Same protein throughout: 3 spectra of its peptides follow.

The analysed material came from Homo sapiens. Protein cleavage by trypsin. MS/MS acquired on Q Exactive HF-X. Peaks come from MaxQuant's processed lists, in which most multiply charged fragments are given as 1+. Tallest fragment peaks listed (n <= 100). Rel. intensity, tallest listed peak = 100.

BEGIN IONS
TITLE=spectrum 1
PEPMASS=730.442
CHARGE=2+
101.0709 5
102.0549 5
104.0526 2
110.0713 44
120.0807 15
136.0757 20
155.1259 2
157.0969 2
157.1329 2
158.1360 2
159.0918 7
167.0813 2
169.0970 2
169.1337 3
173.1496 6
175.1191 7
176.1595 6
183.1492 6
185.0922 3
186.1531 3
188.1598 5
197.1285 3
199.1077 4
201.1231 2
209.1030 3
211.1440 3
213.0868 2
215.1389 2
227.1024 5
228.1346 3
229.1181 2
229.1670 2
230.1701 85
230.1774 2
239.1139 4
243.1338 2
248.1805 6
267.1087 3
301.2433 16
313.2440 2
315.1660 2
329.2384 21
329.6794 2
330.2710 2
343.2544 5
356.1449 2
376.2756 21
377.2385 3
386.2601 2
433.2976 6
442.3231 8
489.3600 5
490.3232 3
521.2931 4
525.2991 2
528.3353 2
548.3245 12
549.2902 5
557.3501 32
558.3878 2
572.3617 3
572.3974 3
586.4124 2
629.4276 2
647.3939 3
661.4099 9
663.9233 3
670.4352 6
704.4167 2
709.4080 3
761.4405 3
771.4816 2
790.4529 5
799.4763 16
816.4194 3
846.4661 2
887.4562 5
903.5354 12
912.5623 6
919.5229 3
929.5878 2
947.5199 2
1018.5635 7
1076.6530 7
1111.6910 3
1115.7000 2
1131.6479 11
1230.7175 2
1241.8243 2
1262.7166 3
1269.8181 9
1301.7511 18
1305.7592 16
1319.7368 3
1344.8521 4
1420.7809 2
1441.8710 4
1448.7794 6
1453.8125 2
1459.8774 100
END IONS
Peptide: [TMT6plex]-VLDLELK[TMT6plex]GD
ID confidence: 99%
Peak labels:
548.3245: y3
661.4099: y4
790.4529: y5
903.5354: y6
1018.5635: y7
1131.6479: y8
329.2384: b1
442.3231: b2
557.3501: b3
670.4352: b4
799.4763: b5
912.5623: b6
1269.8181: b7
663.9233: b8^2
301.2433: a1
771.4816: a5
1241.8243: a7
1459.8774: prec
102.0549: imm(E)
230.1701: tag ion

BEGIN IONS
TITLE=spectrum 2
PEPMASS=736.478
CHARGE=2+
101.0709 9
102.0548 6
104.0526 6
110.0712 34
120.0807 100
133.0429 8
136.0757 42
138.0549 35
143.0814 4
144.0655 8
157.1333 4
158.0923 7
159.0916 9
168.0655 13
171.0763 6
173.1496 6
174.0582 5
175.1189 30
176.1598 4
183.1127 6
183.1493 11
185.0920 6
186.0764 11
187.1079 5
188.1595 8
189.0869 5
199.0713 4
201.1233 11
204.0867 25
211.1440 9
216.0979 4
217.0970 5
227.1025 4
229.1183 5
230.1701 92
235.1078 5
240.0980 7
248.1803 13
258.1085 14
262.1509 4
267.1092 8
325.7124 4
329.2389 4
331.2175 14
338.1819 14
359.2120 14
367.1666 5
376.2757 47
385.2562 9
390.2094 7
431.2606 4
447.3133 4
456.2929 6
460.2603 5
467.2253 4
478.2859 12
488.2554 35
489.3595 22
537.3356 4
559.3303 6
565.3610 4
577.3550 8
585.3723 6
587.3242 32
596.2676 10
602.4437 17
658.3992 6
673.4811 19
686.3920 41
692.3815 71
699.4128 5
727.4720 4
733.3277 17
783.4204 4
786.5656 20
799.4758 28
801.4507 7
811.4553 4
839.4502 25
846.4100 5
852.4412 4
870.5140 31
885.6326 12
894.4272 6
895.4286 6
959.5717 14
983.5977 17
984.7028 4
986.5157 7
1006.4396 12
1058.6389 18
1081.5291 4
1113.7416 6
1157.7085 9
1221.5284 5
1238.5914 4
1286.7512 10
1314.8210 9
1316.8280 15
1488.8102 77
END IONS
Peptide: [TMT6plex]-EEVVLALLK[TMT6plex]
ID confidence: 99%
Peak labels:
376.2757: y1
489.3595: y2
602.4437: y3
673.4811: y4
786.5656: y5
885.6326: y6
984.7028: y7
1113.7416: y8
359.2120: b1
488.2554: b2
587.3242: b3
686.3920: b4
799.4758: b5
870.5140: b6
983.5977: b7
331.2175: a1
460.2603: a2
559.3303: a3
658.3992: a4
727.4720: prec-18^2
102.0548: imm(E)
230.1701: tag ion

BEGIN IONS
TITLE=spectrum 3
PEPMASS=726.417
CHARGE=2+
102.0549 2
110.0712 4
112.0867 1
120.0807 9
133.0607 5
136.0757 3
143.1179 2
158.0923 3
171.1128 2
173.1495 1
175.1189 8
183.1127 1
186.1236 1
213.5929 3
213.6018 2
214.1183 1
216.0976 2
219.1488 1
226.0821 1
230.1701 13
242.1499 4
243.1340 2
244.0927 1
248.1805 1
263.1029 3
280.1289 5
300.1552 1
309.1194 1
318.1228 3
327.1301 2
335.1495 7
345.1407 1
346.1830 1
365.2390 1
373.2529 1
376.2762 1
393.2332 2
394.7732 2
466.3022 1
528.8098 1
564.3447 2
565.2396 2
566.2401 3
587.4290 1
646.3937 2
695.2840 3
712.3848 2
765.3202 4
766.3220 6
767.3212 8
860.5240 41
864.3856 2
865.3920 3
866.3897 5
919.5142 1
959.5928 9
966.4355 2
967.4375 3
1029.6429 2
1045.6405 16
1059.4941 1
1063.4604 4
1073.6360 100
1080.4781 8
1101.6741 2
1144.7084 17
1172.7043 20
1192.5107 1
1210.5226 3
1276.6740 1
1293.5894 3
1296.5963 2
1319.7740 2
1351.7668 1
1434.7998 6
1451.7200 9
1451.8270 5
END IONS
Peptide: [TMT6plex]-K[TMT6plex]GTDVNVFN
ID confidence: 98%
Peak labels:
133.0607: y1
280.1289: y2
587.4290: b1
860.5240: b4
959.5928: b5
1073.6360: b6
1172.7043: b7
1319.7740: b8
263.1029: y2-17
528.8098: b6-17^2
1045.6405: a6
1144.7084: a7
1451.8270: prec
186.1236: internal VN-28
214.1183: internal VN
120.0807: imm(F)
230.1701: tag ion

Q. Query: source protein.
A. Annexin A1 (ANXA1, P04083).

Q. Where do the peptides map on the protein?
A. EEVVLALLK (105-113), KGTDVNVFN (214-222), VLDLELKGD (251-259).

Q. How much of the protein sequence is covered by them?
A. 8% of the sequence (27 out of 346 residues).